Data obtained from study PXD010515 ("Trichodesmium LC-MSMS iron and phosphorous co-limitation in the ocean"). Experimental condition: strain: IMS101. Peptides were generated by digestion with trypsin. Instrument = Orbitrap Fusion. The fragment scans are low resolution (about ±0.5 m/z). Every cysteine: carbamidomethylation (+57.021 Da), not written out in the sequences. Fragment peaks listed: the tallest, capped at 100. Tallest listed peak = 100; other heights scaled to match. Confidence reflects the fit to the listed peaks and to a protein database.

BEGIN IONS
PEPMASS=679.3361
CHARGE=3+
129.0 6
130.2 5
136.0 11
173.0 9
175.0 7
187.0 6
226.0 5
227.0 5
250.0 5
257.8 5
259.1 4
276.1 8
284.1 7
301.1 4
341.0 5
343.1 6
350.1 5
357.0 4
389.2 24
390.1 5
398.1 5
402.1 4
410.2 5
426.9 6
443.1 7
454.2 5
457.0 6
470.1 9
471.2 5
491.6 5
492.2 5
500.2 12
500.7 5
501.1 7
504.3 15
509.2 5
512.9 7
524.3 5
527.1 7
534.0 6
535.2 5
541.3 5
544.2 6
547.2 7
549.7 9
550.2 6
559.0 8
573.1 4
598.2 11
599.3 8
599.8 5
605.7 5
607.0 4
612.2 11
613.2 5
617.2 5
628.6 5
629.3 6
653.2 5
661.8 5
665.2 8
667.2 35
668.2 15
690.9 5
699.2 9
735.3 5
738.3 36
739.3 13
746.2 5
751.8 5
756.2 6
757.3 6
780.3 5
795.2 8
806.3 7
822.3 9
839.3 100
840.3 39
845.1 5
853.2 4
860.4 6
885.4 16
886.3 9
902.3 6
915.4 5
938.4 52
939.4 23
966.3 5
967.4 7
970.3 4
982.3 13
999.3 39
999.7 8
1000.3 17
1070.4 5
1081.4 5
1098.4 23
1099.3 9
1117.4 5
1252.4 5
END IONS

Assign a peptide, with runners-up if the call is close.
KPEDQTGENVVTAYDLTR
Estimated confidence: 99%

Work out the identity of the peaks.
136.0,Y immonium
175.0,y1
226.0,b2
259.1,y2-17
276.1,y2
389.2,y3
390.1,y3 M+1
470.1,b4
500.2,b9^2+
504.3,y4
549.7,b10^2+
598.2,b5
667.2,y5
668.2,y5 M+1
699.2,b6
738.3,y6
739.3,y6 M+1
756.2,b7
822.3,y7-17
839.3,y7
840.3,y7 M+1
885.4,b8
886.3,b8 M+1
938.4,y8
939.4,y8 M+1
982.3,b9-17
999.3,b9
1098.4,b10
1099.3,b10 M+1

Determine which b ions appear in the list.
b2, b4, b5, b6, b7, b8, b9 and b10.

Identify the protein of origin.
Uncharacterized protein (Tery_0837, Q117S4), residues 256 to 273.